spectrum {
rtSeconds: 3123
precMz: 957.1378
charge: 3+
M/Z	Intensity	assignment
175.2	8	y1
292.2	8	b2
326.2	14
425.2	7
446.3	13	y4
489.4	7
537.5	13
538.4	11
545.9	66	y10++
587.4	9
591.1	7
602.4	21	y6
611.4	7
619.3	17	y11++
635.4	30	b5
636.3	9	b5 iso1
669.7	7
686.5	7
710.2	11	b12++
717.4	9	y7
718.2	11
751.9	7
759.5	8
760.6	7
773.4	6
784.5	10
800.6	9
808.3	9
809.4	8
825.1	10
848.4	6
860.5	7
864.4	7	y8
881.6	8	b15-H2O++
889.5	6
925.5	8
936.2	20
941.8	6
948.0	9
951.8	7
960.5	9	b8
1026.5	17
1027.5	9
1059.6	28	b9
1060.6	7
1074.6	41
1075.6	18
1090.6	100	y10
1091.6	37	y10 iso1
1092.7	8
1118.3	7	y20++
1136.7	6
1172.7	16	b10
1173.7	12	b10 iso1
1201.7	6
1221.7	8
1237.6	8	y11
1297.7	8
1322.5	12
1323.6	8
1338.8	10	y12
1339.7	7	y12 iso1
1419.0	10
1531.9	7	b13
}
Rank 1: YKELTPDLVIMDITM(ox)PEM(ox)DGVTAVR
Confidence in the match: low, 60%
Not ruled out: YKELTPDLVIM(ox)DITMPEM(ox)DGVTAVR, very low, 30%; YKELTPDLVIM(ox)DITM(ox)PEMDGVTAVR, very low, 5%
The doubt is over which residue is modified.
Source protein: Stage 0 sporulation protein A homolog (Ccel_2037, B8I3P0)
Location: 43-67
Protein's organism: Ruminiclostridium cellulolyticum
Measured neutral mass: 2868.392 Da

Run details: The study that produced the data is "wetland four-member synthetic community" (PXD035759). Sample conditions: organism: Ruminiclostridium cellulolyticum + Desulfovibrio vulgaris + Methanospirillum hungatei + Methanosaeta concilii; strain: H10 + Hildenborough + JF-1 + GP6; material: cells (quad-culture cell pellet); medium: modified VM medium with 10 g/L cellulose. The enzyme used for digestion was trypsin. The instrument in this experiment was LTQ Orbitrap Elite; ions were fragmented by HCD. Expect fragment mass errors of up to 0.5 m/z.